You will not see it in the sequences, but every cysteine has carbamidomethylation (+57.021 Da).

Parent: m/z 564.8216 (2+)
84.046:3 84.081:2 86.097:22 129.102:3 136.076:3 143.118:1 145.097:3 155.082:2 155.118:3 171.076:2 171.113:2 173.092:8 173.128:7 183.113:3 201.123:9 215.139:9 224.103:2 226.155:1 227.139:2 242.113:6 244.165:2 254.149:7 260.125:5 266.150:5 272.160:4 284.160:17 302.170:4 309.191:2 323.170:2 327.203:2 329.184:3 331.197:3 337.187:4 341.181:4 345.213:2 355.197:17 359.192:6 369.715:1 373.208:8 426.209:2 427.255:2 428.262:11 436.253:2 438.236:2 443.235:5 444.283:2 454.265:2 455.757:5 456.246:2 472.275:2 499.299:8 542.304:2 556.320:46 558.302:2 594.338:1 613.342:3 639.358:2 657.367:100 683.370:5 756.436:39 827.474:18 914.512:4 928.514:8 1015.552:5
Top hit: LSTAVTGAGRPV
Certainty: almost certain, 99%
Other possibilities: none
Mods: none | Error: -1.1 ppm | Matched intensity: 86% | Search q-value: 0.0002 | Measured neutral mass: 1127.629 Da | Cleavage: one end was not made by the enzyme | Order taken from the database: G9-R10, P11-V12
Peak labels:
* 86.097 = immonium L/I
* 143.118 = internal AV-CO
* 145.097 = internal TA-CO
* 155.082 = internal TA-H2O
* 171.113 = internal AV
* 173.092 = internal TA
* 173.128 = a2
* 183.113 = b2-H2O
* 201.123 = b2
* 215.139 = y2
* 242.113 = internal STA-H2O
* 254.149 = internal TAV-H2O
* 260.125 = internal STA
* 272.160 = internal TAV
* 284.160 = b3-H2O
* 302.170 = b3
* 329.184 = y7^2
* 345.213 = a4
* 355.197 = b4-H2O
* 359.192 = internal STAV
* 369.715 = y8-H2O^2
* 373.208 = b4
* 428.262 = y4
* 444.283 = a5
* 454.265 = b5-H2O
* 455.757 = y10-H2O^2
* 456.246 = y10-NH3^2
* 472.275 = b5
* 499.299 = y5
* 556.320 = y6
* 639.358 = y7-H2O
* 657.367 = y7
* 683.370 = b8-H2O
* 756.436 = y8
* 827.474 = y9
* 914.512 = b10
* 928.514 = y10
* 1015.552 = y11

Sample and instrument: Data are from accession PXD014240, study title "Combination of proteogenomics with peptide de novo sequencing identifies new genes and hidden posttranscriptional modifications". Sample species: Sordaria macrospora. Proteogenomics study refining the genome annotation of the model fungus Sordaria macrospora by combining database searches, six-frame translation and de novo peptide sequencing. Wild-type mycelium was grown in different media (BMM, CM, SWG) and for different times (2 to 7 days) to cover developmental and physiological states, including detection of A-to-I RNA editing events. Conditions of this sample: strain: R19027 (wild type); genotype: wild type; genome: PRJNA391581; material: mycelium; time: 7 days; medium: BMM liquid medium; method: trypsin digestion, pH 8. Proteolysis was carried out with trypsin.